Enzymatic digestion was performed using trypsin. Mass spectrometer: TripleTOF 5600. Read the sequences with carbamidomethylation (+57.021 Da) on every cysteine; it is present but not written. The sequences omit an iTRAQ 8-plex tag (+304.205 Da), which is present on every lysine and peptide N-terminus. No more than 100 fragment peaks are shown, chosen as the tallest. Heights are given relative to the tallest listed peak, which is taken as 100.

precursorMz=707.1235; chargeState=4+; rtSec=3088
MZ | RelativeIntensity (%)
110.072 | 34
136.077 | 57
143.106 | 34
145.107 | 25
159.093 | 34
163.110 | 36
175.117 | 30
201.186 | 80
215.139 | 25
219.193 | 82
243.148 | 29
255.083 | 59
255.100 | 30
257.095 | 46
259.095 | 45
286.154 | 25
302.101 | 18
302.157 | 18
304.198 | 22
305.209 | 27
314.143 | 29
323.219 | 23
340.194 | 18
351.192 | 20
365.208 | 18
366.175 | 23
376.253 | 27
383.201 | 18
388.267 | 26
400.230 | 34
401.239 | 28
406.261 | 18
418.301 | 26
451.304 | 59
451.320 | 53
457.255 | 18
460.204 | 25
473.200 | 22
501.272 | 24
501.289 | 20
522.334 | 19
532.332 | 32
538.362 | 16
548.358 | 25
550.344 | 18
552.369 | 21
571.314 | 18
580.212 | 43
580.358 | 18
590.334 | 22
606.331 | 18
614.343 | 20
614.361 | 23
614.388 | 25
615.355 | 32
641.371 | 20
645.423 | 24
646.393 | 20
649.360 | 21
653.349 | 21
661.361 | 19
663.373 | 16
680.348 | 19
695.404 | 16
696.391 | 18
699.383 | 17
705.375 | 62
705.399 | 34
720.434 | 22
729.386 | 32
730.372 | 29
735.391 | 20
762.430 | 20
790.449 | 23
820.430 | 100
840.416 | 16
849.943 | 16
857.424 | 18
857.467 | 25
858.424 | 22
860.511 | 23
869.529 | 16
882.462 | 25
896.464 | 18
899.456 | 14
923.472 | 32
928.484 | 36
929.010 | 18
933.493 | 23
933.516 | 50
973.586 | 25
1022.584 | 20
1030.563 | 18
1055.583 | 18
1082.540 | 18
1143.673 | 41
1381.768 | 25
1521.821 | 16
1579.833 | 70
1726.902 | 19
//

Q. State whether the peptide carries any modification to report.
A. No.

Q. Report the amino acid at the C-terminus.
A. The residue is arginine (R).

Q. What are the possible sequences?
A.
- TAEVDLPLHEIGFELQDLTPQR (prob. 99%)

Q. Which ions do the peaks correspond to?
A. [(110.072, "imm(H)"), (175.117, "y1"), (286.154, "y2-NH3"), (305.209, "tag ion"), (383.201, "y3-NH3"), (400.230, "y3"), (406.261, "b1"), (501.272, "y4"), (606.331, "b3"), (614.361, "y5"), (696.391, "b10-H2O 2+"), (705.375, "b10 2+"), (705.399, "b4"), (729.386, "y6"), (790.449, "b12 2+"), (820.430, "b5"), (840.416, "y7-NH3"), (857.424, "y7"), (928.484, "b14 2+"), (933.516, "b6"), (1030.563, "b7"), (1082.540, "y9-NH3"), (1143.673, "b8"), (1579.833, "b12"), (1726.902, "b13")]

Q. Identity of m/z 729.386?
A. m/z 729.386 is y6: the last 6 residues (DLTPQR), charge 1+.

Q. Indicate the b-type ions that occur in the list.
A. b1, b3, b4, b5, b6, b7, b8, b10, b12, b13 and b14.

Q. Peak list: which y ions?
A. y1, y3, y4, y5, y6 and y7.

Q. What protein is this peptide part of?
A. Thioesterase domain-containing protein (Ahy_B04g073243, A0A444ZQ12), residues 16 to 37 (shared; other genes: 1).